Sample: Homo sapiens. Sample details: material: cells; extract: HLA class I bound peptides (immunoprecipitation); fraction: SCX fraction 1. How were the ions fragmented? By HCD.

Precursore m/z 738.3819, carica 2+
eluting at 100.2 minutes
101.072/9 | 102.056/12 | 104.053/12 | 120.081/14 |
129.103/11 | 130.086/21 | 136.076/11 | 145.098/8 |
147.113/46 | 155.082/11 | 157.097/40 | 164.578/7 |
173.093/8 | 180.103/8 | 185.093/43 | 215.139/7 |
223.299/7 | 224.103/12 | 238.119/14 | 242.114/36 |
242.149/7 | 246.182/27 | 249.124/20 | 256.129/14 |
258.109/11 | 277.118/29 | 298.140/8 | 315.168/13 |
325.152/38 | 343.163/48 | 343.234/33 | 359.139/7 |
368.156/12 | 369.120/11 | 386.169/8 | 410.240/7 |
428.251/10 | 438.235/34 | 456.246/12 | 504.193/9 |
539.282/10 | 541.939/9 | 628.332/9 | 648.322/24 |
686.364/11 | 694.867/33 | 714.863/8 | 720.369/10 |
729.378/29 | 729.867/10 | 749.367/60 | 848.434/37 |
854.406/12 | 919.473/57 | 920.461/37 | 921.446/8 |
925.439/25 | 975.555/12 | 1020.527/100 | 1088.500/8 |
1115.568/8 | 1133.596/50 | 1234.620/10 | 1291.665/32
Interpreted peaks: y1+ +K = 147.113 | y2+ +V = 246.182 | y6+ = 648.322 | y7+ +T = 749.367 | y8+ +V = 848.434 | y9+ +A = 919.473 | y10+ +T = 1020.527 | y11+ +L = 1133.596 | y13+ +GT = 1291.665 | y14++ +P = 694.867 | b2+ +SP = 185.093 | b3+ +G = 242.114 | b4+ +T = 343.163 | b5+ +L = 456.246 | b7+ +TA = 628.332 | y1-H2O+ = 129.103 | y1-NH3+ = 130.086 | y14-NH3++ = 686.364 | b3-H2O+ = 224.103 | b4-H2O+ = 325.152 | b5-H2O+ = 438.235 | b6-H2O+ = 539.282 | a2+ = 157.097 | a4+ = 315.168 | a5+ = 428.251 | p-H2O++ = 729.378 | p-NH3++ = 729.867 | internal TA-CO = 145.098 | internal PG = 155.082 | internal TA = 173.093 | internal TL = 215.139 | internal PGT-H2O = 238.119 | internal PGT = 256.129 | imm(E) = 102.056
Peptide: SPGTLTAVTGSEEVK
P(correct): 99%
Not ruled out: none in contention
PTMs: none; Elemental formula: C62H106N16O25; Calculated mass: 1474.7515 Da; Bond coverage: 11 of 14; Source protein: Alpha-protein kinase 2 (ALPK2, Q86TB3); Stretches of unproven order: G10-E13